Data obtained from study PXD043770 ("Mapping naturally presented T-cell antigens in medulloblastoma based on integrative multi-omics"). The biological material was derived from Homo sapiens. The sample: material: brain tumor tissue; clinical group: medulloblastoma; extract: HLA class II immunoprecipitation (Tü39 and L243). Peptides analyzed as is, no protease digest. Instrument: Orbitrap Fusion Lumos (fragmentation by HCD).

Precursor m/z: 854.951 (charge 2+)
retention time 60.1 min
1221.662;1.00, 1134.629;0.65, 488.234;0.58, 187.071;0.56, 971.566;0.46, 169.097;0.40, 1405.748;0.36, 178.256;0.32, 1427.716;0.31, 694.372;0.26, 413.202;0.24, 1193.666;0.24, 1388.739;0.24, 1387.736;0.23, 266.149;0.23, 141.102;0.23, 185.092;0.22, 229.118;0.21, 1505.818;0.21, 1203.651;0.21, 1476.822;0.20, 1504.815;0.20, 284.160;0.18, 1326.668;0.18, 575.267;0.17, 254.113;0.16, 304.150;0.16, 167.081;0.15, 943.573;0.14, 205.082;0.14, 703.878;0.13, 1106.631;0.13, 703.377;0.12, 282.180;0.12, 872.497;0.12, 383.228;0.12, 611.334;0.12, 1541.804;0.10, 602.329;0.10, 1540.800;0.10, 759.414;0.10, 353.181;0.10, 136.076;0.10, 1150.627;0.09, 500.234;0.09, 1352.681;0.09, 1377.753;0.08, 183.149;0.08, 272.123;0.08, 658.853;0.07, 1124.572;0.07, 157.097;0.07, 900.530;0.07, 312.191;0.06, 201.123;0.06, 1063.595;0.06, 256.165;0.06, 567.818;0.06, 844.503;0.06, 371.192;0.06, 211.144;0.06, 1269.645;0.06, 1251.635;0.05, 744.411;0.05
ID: APITGYRIVYSPSVEG (99%)
Molecular formula: C78H121N19O24 | Theoretical neutral mass: 1707.8832 Da | Backbone bonds with an ion: 11 of 15 | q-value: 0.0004 | Protein: Fibronectin (FN1, P02751) | Protein positions: 836-851 | Organism: Homo sapiens | Residues the ladder does not order: A1-P2, Y6-R7, P12-S13, E15-G16
Interpreted peaks:
- 205.082: y2
- 304.150: y3
- 488.234: y5
- 575.267: y6
- 1269.645: y11
- 1326.668: y12
- 1427.716: y13
- 1540.800: y14
- 169.097: b2
- 282.180: b3
- 383.228: b4
- 759.414: b7
- 872.497: b8
- 971.566: b9
- 1134.629: b10
- 567.818: b10^2
- 1221.662: b11
- 611.334: b11^2
- 1405.748: b13
- 703.377: b13^2
- 1504.815: b14
- 187.071: y2-H2O
- 1251.635: y11-H2O
- 1203.651: b11-H2O
- 602.329: b11-H2O^2
- 1387.736: b13-H2O
- 694.372: b13-H2O^2
- 141.102: a2
- 844.503: a8
- 943.573: a9
- 1106.631: a10
- 1193.666: a11
- 1377.753: a13
- 1476.822: a14
- 157.097: int SP-CO
- 167.081: int SP-H2O
- 183.149: int PI-CO
- 185.092: int SP
- 201.123: int VE-CO
- 211.144: int PI
- 229.118: int VE
- 254.113: int SPS-H2O
- 266.149: int PSV-H2O
- 272.123: int SPS
- 284.160: int PSV
- 312.191: int PIT
- 371.192: int SPSV
- 413.202: int PSVE
- 136.076: immonium Y
- 703.878: b13^2 isotope
- 1388.739: b13-H2O isotope
- 1505.818: b14 isotope
- 1541.804: y14 isotope